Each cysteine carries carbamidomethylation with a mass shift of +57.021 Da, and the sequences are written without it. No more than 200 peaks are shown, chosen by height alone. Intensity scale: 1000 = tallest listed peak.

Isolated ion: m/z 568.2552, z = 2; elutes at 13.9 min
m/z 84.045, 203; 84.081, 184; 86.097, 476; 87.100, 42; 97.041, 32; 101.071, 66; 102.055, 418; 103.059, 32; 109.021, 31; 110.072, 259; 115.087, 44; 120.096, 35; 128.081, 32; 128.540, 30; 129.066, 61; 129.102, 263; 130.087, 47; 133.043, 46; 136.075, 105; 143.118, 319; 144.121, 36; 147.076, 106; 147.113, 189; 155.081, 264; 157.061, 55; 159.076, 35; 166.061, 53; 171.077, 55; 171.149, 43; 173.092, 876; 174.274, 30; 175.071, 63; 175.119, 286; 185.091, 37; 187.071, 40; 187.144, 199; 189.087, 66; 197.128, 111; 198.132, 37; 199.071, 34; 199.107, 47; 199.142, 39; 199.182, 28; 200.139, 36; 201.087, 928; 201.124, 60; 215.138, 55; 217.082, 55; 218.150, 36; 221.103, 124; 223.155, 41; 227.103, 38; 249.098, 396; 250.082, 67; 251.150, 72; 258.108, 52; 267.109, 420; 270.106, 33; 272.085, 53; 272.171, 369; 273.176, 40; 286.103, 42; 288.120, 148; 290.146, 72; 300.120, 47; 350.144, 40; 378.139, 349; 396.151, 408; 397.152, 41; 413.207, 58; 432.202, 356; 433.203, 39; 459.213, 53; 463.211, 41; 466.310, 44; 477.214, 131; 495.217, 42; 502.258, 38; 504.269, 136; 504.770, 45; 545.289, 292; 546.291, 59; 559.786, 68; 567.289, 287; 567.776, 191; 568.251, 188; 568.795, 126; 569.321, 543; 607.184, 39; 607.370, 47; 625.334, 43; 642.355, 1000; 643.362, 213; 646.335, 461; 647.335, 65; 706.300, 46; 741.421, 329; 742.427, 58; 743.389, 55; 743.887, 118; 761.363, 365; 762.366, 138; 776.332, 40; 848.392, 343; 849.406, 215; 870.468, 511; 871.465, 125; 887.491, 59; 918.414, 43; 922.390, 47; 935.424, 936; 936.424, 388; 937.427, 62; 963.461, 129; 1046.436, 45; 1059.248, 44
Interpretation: AESSDTLCPR
Confidence in the match: 0.99
Error: -1.5 ppm | Matched intensity: 41% | Backbone bonds with an ion: 8 of 9 | Protein: Isoleucine--tRNA ligase, mitochondrial (IARS2, Q9NSE4) | Location: 995-1004 | Taxon: Homo sapiens | Residues whose order the peaks leave open: A1-E2
What each peak is: y1+ at 175.119, y2+ at 272.171, y3+ at 432.202, y4+ at 545.289, y5+ at 646.335, y6+ at 761.363, y7+ at 848.392, y8+ at 935.424, b2+ at 201.087, b3+ at 288.120, y8-H2O++ at 459.213, b3-H2O+ at 270.106, a2+ at 173.092, imm(E-H2O) at 84.045, imm(L/I) at 86.097, imm(E) at 102.055, imm(C(cam)) at 133.043, imm(L/I) isotope at 87.100, imm(E) isotope at 103.059, y2+ isotope at 273.176, y3+ isotope at 433.203, y4+ isotope at 546.291, y5+ isotope at 647.335, y6+ isotope at 762.366, y8+ isotope at 936.424, y8+ 2nd isotope at 937.427

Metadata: Taxon: Homo sapiens. Fragmentation type: HCD.